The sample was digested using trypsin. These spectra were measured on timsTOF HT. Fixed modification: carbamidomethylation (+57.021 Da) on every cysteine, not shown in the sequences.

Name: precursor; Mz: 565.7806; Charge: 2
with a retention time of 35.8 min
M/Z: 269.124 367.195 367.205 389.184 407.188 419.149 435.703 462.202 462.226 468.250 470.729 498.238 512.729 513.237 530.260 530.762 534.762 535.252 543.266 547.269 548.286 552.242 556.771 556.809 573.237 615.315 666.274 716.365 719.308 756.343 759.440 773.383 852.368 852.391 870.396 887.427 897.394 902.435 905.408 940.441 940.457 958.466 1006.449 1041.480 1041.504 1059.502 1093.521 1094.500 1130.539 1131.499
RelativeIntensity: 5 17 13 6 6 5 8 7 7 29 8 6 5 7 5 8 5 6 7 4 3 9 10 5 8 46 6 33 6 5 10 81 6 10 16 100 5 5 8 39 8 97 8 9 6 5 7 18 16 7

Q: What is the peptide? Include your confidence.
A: ATANGTFTYGK (confidence 99%)

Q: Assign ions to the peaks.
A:
y3	367.195
y8-NH3++	435.703
y4	468.250
y9-H2O++	470.729
b6-H2O	498.238
int TFTY	513.237
y10++	530.260
precursor-H2O++	556.771
y5	615.315
y6	716.365
y7	773.383
y8-NH3	870.396
y8	887.427
y9-H2O	940.457
y9	958.466
y10-H2O	1041.504
y10	1059.502

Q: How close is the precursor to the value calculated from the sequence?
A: From the calculated m/z, 565.7775, an error of +5.5 ppm follows.